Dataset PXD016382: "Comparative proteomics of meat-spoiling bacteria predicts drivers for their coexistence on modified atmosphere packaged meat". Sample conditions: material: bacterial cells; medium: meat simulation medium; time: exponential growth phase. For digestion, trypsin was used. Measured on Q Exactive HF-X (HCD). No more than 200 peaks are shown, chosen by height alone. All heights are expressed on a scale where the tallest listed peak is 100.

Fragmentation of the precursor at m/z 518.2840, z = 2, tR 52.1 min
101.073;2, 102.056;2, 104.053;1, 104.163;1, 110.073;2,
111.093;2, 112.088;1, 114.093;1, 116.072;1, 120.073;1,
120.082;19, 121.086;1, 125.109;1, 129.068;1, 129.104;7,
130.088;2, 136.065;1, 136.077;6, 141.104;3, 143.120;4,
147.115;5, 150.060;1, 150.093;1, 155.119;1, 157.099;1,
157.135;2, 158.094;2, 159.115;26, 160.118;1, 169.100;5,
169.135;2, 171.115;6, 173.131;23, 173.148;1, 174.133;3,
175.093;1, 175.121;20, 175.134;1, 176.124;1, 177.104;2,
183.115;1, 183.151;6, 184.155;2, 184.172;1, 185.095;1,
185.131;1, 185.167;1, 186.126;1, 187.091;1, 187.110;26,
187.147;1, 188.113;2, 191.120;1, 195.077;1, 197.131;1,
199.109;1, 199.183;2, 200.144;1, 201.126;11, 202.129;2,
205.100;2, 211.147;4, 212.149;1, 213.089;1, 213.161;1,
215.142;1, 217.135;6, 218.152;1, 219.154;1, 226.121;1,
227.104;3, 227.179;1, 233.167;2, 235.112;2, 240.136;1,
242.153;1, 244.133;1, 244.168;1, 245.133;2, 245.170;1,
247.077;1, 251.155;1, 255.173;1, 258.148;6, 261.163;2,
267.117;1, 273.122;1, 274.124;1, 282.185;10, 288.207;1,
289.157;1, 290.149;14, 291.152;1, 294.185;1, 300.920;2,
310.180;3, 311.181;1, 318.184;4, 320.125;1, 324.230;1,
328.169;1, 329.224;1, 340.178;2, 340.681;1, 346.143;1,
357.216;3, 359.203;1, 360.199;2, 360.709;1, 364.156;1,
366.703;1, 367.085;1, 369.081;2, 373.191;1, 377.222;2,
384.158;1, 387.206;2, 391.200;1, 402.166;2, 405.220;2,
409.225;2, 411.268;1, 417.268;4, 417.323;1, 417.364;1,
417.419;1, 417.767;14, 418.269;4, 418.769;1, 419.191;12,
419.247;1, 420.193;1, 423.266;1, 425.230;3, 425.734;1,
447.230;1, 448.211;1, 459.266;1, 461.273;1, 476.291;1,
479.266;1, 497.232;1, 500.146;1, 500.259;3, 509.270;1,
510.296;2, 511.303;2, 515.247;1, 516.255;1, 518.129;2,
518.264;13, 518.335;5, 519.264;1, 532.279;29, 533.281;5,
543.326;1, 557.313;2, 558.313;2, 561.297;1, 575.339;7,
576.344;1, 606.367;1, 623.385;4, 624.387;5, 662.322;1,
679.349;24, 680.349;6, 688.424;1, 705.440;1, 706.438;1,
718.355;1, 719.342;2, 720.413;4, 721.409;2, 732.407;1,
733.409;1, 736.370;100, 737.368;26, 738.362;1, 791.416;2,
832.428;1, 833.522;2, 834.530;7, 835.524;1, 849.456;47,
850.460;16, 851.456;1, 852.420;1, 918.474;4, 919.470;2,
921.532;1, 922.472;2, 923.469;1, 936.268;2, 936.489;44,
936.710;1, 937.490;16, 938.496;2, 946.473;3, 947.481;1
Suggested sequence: VSLGFLEDR
Estimated probability: 0.99
Modified residues: none
Chemical formula: C46H74N12O15
Theoretical neutral mass: 1034.5397 Da
Precursor mass error: +13.3 ppm
Matched intensity: 68%
Precursor neutral mass: 1034.553 Da
Order not fixed by the main ion series: none
Matched peaks: 175.121 is y1 +R, 290.149 is y2 +D, 419.191 is y3 +E, 532.279 is y4 +L, 679.349 is y5 +F, 340.178 is y5++, 736.370 is y6 +G, 849.456 is y7 +L, 425.230 is y7++, 936.489 is y8 +S, 187.110 is b2 +VS, 357.216 is b4 +LG, 158.094 is y1-NH3, 273.122 is y2-NH3, 402.166 is y3-NH3, 515.247 is y4-NH3, 662.322 is y5-NH3, 718.355 is y6-H2O, 719.342 is y6-NH3, 832.428 is y7-NH3, 918.474 is y8-H2O, 169.100 is b2-H2O, 282.185 is b3-H2O, 159.115 is a2, 329.224 is a4, 143.120 is int(LG-CO), 171.115 is int(LG), 173.131 is int(SL-CO), 177.104 is int(GF-CO), 183.115 is int(SL-H2O), 201.126 is int(SL), 205.100 is int(GF), 233.167 is int(FL-CO), 240.136 is int(SLG-H2O), 258.148 is int(SLG), 261.163 is int(FL), 318.184 is int(LGF), 405.220 is int(SLGF), 447.230 is int(GFLE), 102.056 is imm E, 112.088 is imm R-NH3, 120.082 is imm F, 121.086 is imm F isotope, 160.118 is a2 isotope, 174.133 is int(SL-CO) isotope, 176.124 is y1 isotope, 188.113 is b2 isotope, 202.129 is int(SL) isotope, 291.152 is y2 isotope, 340.681 is y5++ isotope, 420.193 is y3 isotope, 425.734 is y7++ isotope, 533.281 is y4 isotope, 680.349 is y5 isotope, 737.368 is y6 isotope, 850.460 is y7 isotope, 851.456 is y7 2nd isotope, 919.470 is y8-H2O isotope, 937.490 is y8 isotope, 938.496 is y8 2nd isotope